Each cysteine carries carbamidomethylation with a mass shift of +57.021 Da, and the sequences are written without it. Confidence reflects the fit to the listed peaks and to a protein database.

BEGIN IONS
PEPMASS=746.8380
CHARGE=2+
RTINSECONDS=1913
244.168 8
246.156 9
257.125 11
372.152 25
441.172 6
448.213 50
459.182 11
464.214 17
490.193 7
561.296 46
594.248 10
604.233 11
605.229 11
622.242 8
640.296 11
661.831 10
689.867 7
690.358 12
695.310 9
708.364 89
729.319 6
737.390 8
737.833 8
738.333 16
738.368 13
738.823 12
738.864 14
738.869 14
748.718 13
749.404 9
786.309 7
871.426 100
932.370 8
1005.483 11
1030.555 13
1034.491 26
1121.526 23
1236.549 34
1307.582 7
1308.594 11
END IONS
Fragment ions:
246.156	y2 +AR
448.213	y4 +SD
561.296	y5 +I
708.364	y6 +F
871.426	y7 +Y
1034.491	y8 +Y
1121.526	y9 +S
1236.549	y10 +D
1307.582	y11 +A
257.125	b3 +NAA
372.152	b4 +D
459.182	b5 +S
622.242	b6 +Y
932.370	b8 +YF
690.358	y6-H2O
441.172	b5-H2O
604.233	b6-H2O
594.248	a6
737.833	prec-H2O 2+
738.333	prec-NH3 2+
Best match: NAADSYYFISDAR
ID confidence: 0.99
Theoretical neutral mass: 1491.6630 Da
Error: -1.1 ppm
Matched intensity: 71%
Cleavages seen: 9 of 12
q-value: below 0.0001
Measured neutral mass: 1491.661 Da
Order not fixed by the main ion series: N1-A2, S10-D11, A12-R13

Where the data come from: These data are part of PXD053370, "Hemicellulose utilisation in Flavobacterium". The sample was obtained from Flavobacterium sp. F52. Recorded for this sample: material: whole cells; medium: minimal A medium with glucose. Enzyme used for proteolysis: trypsin. For these measurements the instrument was Orbitrap Fusion.